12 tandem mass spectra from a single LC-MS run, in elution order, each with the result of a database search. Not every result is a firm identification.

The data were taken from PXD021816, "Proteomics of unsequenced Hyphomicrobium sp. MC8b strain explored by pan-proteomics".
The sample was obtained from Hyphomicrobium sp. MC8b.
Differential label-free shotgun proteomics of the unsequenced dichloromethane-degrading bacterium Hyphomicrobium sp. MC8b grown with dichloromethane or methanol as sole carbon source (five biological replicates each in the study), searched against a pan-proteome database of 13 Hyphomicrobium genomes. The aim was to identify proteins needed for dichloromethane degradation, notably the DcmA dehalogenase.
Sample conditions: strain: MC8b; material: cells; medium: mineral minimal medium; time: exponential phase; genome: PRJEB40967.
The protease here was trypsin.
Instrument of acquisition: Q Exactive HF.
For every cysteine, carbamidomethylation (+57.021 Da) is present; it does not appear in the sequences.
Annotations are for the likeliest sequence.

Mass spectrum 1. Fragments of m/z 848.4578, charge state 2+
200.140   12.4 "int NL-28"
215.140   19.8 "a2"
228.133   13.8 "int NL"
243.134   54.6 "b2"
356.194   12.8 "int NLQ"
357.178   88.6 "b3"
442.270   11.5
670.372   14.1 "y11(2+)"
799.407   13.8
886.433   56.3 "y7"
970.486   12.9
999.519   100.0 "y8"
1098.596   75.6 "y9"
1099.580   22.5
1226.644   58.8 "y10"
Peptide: LENLQVLAH(ox)RTEEK
Confidence: 30%

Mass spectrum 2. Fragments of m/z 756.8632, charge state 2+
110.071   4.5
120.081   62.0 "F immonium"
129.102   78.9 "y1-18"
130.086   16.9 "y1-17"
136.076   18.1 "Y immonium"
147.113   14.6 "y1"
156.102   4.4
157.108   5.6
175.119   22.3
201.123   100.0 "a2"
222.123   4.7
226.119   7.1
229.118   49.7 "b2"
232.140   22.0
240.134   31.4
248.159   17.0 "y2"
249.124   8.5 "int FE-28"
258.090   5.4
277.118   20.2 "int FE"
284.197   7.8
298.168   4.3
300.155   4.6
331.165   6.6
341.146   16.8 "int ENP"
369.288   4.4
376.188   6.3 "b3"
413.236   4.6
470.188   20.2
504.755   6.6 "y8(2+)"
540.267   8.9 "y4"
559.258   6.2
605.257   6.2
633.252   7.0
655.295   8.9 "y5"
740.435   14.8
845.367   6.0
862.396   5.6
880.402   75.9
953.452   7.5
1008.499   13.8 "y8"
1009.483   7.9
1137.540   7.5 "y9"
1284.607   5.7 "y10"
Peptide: DIFENPK(me)DEYTK
Confidence: 70%
Next best: DIFENPKD(me)EYTK [15%]
The peaks do not settle the modification site.

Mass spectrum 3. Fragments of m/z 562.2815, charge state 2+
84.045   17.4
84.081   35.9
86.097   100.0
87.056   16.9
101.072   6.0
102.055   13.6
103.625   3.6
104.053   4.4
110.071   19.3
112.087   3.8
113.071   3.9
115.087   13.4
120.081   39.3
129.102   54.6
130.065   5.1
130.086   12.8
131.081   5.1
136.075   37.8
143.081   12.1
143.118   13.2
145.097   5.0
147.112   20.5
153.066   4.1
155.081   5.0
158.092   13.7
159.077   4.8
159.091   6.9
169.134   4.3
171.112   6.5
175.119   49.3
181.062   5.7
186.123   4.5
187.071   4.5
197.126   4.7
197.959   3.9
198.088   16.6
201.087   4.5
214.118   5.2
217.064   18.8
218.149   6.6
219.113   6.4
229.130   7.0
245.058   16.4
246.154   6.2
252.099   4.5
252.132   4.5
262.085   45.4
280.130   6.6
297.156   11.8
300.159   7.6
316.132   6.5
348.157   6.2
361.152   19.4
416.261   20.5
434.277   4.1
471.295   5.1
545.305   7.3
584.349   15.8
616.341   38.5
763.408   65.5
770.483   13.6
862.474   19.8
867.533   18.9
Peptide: unknown

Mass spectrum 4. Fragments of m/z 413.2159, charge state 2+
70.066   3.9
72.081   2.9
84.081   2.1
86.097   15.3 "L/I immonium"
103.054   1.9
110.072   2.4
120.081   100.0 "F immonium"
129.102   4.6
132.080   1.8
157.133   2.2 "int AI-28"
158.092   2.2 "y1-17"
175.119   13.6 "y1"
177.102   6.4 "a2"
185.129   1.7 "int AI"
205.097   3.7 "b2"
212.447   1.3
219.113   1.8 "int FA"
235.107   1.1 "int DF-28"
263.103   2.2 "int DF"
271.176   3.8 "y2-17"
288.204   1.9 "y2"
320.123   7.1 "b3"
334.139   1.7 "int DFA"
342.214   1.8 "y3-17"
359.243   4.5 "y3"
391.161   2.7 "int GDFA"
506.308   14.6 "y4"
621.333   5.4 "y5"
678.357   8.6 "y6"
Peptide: FGDFAIR
Confidence: 99%
Backbone bonds with an ion: 6 of 6 | Order not fixed by the main ion series: none

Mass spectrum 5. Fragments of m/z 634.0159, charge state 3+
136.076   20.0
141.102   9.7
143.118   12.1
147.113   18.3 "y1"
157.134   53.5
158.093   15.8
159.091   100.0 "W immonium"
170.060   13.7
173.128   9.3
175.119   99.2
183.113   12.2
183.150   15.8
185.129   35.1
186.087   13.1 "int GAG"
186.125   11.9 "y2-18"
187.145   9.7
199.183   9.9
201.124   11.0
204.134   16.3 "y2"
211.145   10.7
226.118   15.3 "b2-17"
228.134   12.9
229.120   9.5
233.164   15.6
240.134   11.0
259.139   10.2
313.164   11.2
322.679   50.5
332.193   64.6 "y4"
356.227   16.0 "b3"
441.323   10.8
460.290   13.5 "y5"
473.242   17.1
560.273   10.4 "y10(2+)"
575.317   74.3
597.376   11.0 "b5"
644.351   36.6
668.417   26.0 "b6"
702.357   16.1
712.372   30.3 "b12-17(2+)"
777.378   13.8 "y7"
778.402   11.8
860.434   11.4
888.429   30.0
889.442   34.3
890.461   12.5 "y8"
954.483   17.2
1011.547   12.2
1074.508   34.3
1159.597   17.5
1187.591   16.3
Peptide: KNIIQALNDLDW(ox)KGAGK
Confidence: 75%

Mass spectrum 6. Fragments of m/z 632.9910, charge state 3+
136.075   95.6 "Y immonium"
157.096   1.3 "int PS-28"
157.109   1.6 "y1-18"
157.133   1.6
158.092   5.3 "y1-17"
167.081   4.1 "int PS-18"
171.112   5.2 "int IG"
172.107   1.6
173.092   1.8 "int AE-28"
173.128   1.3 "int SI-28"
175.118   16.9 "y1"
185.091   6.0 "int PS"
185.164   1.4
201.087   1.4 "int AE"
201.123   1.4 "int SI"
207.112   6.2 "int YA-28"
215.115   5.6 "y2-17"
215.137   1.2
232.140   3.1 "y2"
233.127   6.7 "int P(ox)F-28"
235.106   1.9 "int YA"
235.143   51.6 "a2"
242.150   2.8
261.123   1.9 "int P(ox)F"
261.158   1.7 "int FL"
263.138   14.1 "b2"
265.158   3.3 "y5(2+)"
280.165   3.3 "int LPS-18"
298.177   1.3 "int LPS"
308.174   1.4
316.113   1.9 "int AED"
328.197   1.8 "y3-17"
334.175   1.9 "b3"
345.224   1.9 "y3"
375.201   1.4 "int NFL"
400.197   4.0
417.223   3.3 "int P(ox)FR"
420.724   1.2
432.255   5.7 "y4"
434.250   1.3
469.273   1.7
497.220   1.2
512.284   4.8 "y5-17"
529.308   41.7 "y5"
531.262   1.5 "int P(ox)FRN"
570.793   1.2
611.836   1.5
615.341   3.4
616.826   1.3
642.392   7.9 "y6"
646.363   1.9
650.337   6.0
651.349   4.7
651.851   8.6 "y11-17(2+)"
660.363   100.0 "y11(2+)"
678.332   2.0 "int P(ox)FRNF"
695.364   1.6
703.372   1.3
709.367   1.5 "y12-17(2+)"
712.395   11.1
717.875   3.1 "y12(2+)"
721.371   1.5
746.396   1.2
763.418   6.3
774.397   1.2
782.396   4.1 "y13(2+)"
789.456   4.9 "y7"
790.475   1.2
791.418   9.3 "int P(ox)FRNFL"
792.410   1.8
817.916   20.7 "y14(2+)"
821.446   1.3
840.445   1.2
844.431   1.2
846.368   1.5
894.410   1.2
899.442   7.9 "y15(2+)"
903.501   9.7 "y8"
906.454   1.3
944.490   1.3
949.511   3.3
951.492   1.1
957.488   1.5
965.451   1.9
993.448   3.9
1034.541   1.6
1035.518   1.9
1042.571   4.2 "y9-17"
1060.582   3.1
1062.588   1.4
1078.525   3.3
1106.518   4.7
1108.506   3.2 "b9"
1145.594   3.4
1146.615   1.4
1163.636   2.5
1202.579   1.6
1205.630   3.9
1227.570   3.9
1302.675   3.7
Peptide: VYAEDP(ox)FRNFLPSIGR
Confidence: 50%

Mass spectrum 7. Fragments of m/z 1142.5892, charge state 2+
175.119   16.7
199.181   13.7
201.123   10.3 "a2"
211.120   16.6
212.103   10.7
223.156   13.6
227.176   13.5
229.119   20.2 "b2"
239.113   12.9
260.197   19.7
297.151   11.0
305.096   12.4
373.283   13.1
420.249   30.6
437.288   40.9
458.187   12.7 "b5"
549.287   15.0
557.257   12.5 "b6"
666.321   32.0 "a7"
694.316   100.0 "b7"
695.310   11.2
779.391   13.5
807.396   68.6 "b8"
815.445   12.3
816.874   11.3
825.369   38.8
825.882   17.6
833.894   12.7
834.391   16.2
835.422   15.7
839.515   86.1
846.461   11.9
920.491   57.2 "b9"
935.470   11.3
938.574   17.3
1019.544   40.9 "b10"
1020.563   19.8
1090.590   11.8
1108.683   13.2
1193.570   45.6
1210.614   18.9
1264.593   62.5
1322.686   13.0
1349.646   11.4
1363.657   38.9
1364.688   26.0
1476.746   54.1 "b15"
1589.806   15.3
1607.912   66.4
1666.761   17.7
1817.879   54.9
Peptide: DLGGDVHILVVGSDVGSAAETAAK via the M+3 peak
Confidence: 75%

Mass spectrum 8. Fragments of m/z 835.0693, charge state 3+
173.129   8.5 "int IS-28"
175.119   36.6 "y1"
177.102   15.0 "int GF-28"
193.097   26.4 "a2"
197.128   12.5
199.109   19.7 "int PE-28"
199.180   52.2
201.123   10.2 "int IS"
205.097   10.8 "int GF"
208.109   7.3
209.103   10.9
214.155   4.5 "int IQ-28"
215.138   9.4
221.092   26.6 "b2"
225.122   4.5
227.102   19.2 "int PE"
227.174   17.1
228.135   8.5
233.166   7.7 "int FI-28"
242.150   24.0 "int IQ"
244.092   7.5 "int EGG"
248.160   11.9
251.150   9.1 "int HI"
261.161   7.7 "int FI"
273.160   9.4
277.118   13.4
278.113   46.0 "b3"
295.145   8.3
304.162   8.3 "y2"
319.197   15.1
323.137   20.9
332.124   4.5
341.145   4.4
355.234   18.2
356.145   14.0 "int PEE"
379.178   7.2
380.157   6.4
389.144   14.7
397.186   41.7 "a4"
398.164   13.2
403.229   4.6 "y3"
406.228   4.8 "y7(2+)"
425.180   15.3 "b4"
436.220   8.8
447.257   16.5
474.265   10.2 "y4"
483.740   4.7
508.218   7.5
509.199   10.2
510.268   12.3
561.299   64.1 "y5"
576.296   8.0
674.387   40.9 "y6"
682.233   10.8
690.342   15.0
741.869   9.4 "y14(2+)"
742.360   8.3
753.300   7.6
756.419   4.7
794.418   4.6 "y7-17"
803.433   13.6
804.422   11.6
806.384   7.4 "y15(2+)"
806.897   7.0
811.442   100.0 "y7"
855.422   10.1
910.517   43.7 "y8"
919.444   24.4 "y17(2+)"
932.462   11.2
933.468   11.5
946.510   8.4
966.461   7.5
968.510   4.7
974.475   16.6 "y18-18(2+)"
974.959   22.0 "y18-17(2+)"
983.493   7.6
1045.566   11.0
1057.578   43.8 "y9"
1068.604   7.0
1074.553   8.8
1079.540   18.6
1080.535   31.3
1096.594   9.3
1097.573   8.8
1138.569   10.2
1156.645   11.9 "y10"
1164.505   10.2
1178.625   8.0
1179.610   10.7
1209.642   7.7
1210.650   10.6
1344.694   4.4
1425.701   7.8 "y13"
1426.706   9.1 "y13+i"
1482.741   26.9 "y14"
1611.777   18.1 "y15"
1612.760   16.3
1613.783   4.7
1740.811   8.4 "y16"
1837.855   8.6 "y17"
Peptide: GYGFIQPEEGGN(-nh3)DVFVHISAVER
Confidence: 70%

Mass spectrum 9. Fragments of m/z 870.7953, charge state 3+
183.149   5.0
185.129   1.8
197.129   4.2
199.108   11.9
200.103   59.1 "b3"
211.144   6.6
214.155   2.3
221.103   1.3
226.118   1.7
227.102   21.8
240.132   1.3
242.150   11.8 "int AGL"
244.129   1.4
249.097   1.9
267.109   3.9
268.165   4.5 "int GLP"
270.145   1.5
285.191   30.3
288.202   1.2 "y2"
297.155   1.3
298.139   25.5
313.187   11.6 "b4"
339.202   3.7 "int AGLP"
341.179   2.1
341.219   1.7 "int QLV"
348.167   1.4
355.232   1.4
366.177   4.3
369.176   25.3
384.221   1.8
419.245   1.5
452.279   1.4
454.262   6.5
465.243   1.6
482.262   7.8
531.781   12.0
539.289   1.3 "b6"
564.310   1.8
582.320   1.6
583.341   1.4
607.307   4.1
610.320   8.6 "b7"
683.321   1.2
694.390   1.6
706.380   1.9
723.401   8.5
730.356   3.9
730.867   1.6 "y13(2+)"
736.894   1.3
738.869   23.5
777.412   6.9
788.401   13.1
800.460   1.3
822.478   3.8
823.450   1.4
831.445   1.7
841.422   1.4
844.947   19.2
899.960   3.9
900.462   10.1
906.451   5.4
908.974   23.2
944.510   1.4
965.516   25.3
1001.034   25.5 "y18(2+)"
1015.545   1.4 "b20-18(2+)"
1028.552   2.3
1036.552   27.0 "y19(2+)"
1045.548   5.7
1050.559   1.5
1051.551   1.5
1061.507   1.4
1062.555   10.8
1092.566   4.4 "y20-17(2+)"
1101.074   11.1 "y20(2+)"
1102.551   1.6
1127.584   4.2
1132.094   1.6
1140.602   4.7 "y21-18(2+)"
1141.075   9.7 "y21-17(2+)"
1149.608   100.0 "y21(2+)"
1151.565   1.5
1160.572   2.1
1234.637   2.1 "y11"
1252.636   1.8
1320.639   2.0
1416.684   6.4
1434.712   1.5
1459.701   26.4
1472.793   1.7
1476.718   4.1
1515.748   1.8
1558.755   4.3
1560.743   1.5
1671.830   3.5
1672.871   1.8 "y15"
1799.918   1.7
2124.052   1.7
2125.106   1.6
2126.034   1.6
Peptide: AAGLPEASIQLVPT(fo)TDREAVGAM(ox)LR
Confidence: 20%
Next best: AAGLPEASIQLVPTT(fo)DREAVGAM(ox)LR [10%]; AAGLPEASIQLVP(ox)T(fo)TDREAVGAMLR [5%]
The peaks do not settle the modification site.

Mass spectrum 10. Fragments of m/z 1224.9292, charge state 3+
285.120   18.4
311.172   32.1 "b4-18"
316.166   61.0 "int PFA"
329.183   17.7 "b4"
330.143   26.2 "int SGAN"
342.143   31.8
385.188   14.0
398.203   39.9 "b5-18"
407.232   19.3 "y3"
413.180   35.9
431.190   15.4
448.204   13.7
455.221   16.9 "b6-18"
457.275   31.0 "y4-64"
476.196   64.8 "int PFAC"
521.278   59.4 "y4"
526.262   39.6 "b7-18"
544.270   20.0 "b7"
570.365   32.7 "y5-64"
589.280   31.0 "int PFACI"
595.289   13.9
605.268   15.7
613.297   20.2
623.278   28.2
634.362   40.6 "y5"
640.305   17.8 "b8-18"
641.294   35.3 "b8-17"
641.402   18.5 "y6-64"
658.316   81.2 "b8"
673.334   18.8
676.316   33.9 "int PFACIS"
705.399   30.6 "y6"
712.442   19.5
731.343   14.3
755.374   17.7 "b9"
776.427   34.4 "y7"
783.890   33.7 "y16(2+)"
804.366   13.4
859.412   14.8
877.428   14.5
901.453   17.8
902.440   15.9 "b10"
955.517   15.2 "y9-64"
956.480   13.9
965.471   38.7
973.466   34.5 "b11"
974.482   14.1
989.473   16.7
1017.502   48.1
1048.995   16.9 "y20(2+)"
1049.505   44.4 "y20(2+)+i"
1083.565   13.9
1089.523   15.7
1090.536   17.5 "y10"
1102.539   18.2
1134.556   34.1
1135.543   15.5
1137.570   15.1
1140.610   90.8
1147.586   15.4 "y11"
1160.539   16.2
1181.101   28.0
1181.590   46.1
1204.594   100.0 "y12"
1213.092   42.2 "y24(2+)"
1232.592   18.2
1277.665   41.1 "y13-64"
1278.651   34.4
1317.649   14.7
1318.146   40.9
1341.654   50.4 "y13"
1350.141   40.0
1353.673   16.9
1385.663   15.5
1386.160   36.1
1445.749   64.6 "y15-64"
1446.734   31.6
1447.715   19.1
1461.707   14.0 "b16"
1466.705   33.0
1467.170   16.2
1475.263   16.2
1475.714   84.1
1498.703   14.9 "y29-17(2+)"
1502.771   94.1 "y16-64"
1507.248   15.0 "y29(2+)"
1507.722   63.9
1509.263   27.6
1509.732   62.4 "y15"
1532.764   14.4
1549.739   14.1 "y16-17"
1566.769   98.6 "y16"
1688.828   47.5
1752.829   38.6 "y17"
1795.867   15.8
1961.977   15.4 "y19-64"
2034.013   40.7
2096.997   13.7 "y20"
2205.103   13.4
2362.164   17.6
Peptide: LAGSSGANPFACISAGIACLWGPAHGGANEAALNM(ox)LK via the M+2 peak
Confidence: 95%
Backbone bonds with an ion: 21 of 36 | Order not fixed by the main ion series: L1-S4, S5-A7, C12-I13, S14-G16, A18-L20, P23-A24, A28-E30, M35-K37

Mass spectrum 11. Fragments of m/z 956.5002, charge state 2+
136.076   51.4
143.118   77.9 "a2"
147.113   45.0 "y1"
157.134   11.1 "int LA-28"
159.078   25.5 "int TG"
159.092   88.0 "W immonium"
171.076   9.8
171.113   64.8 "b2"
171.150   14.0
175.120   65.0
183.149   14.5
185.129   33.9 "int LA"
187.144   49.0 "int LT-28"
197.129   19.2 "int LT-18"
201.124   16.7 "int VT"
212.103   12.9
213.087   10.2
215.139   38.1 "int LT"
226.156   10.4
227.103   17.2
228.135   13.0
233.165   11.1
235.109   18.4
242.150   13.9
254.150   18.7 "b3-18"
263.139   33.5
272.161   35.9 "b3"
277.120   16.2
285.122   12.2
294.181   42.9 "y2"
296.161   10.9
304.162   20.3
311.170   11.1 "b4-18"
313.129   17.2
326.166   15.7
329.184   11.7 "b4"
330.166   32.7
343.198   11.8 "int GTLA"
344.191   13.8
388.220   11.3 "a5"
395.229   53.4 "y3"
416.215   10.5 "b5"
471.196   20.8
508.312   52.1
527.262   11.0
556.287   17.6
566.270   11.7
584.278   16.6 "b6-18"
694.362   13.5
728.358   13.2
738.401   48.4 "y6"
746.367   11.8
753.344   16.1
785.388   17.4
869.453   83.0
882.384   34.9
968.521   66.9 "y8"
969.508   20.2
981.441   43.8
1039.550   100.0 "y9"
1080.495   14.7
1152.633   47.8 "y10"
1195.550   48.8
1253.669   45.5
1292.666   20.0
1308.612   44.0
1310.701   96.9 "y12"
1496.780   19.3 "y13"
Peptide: GLTGSWGTLAVMTE(me)VTFK
Confidence: 40%

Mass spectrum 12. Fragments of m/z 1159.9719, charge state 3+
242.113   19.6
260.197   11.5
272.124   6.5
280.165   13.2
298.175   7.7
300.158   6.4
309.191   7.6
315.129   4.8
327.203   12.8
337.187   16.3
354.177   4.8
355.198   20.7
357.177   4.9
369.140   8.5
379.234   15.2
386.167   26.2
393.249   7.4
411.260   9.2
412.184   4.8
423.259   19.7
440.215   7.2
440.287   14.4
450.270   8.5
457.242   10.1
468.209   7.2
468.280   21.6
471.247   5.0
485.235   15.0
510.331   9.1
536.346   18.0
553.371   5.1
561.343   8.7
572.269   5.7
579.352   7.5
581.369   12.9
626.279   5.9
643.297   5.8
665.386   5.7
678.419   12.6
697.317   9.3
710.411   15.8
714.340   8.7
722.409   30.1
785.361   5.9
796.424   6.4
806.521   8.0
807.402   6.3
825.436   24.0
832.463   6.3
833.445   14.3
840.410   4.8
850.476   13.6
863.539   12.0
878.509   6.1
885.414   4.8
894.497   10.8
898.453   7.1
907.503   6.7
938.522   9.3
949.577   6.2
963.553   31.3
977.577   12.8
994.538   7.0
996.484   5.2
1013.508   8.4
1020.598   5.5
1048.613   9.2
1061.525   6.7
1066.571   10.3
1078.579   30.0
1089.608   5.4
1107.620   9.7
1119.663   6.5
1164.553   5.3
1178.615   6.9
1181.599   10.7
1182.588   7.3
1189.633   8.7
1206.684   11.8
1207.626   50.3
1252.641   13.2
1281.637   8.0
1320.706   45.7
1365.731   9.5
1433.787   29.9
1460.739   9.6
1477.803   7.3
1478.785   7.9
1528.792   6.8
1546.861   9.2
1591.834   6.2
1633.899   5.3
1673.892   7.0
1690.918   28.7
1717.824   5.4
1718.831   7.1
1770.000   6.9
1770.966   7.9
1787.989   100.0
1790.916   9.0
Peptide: not identified